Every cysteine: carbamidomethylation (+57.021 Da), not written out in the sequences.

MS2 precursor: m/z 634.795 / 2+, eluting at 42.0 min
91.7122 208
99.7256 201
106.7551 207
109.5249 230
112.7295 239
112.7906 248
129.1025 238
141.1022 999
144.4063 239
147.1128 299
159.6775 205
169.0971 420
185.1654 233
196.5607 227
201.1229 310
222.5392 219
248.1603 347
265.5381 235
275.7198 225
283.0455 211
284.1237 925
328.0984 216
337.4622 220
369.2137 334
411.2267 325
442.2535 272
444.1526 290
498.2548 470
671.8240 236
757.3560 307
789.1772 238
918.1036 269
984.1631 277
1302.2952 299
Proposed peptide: PADIDCVSYTK
Confidence in the match: almost certain, 99%
Chemical formula: C54H85N13O20S; Calculated monoisotopic mass: 1267.5755 Da; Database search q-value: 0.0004; Protein match: N(6)-L-threonylcarbamoyladenine synthase (OSGEP, A0A671VPK1); Position in protein: 91-101; Organism: Sparus aurata; Stretches of unproven order: P1-A2, I4-D5, C6-V7
Ion assignments:
  147.1128 y1
  248.1603 y2
  411.2267 y3
  498.2548 y4
  757.3560 y6
  169.0971 b2
  284.1237 b3
  129.1025 y1-H2O
  141.1022 a2

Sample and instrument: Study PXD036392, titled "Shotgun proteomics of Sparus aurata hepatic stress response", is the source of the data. The sample material stems from Sparus aurata. Experimental condition: material: liver; trial: net handling; time: 45 days. Protease used: trypsin. Data were collected on Q Exactive.